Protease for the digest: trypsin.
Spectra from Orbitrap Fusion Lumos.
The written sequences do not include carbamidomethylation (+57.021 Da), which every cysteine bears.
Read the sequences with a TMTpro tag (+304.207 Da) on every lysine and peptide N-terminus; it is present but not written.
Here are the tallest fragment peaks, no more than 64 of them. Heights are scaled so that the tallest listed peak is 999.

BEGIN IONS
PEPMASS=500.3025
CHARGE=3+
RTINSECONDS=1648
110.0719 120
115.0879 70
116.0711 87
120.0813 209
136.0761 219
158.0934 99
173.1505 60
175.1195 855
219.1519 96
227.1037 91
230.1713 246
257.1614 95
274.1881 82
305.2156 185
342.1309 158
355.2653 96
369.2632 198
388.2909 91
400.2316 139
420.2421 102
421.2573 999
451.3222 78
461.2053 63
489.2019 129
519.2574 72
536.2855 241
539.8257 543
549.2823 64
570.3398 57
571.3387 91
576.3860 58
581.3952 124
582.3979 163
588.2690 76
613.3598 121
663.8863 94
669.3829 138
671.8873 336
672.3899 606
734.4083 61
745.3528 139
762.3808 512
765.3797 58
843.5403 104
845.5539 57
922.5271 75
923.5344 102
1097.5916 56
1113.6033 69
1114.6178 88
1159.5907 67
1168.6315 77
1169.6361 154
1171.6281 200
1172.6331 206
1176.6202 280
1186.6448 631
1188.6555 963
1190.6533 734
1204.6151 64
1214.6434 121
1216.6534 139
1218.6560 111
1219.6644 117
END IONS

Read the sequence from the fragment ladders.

Neutral precursor mass: 1497.886 Da, from m/z 500.3025 at charge 3+.

y-ion ladder, read starting at the C-terminus, from H2O plus a proton (19.018):
y1 175.1195: +156.1017 = R
y2 274.1881: +99.0686 = V
y3 421.2573: +147.0692 = F
y4 536.2855: +115.0282 = D
y6 762.3808: +226.0953 = a mass that would fit E + P
From the last y ion to the intact peptide (MH+): 736.51 = K(+304.21) with the terminal +304.21

The steps fix K{226.0953}DFVR, where a mass stands for residues that they leave open.

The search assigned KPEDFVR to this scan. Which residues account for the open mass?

PE weighs 226.095, for the gap of 226.0953.
Peptide mass: 1497.880 Da (calculated).

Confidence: 0.99
Ions assigned:
175.1195,y1
274.1881,y2
421.2573,y3
536.2855,y4
762.3808,y6
369.2632,b1^2+
539.8257,b4^2+
613.3598,b5^2+
158.0934,y1-NH3
257.1614,y2-NH3
519.2574,y4-NH3
745.3528,y6-NH3
342.1309,int. PED
489.2019,int. PEDF
588.2690,int. PEDFV
120.0813,immonium F
305.2156,tag ion